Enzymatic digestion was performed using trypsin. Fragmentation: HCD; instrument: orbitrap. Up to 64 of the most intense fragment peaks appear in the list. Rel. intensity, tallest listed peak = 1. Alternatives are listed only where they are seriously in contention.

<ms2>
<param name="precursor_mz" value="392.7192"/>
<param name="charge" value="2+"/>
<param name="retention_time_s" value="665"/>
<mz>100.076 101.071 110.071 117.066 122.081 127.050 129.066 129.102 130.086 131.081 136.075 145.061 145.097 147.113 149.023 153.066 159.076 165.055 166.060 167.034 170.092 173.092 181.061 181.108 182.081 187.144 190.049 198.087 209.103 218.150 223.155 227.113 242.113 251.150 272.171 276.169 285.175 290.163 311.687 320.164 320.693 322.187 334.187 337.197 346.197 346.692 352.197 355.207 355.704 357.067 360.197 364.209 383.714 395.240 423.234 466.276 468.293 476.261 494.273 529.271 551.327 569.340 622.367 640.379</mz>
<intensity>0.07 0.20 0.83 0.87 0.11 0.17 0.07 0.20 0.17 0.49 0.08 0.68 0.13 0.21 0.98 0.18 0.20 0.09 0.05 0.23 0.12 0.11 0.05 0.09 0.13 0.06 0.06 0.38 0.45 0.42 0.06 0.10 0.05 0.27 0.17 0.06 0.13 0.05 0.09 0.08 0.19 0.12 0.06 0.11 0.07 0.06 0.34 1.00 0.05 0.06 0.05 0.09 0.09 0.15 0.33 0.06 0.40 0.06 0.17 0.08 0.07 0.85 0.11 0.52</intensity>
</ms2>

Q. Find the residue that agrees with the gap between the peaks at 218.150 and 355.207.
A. The observed gap, 137.057, agrees with the residue mass of histidine (H), 137.059.

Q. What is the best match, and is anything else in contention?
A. GSATLHAK (99%)

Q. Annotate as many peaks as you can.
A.
110.071: imm. H
117.066: a2
127.050: b2-H2O
129.102: y1-H2O
130.086: y1-NH3
131.081: int SA-CO
145.061: b2
145.097: int AT-CO
147.113: y1
159.076: int SA
173.092: int AT
181.108: int HA-CO
198.087: b3-H2O
209.103: int HA
218.150: y2
223.155: int LH-CO
251.150: int LH
276.169: y5-H2O(2+)
285.175: y5(2+)
311.687: y6-H2O(2+)
320.693: y6(2+)
322.187: int LHA
334.187: int TLH-H2O
337.197: y3-H2O
352.197: int TLH
355.207: y3
364.209: y7(2+)
383.714: precursor-H2O(2+)
423.234: int ATLH
468.293: y4
551.327: y5-H2O
569.340: y5
622.367: y6-H2O
640.379: y6

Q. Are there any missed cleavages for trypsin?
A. Missed sites: 0.

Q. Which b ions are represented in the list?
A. b2.

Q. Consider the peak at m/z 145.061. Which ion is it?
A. The peak at m/z 145.061 comes from b2, that is, the first 2 residues (GS), charge 1+.

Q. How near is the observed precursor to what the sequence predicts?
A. Since the calculated m/z is 392.7192, the error works out to -0.1 ppm.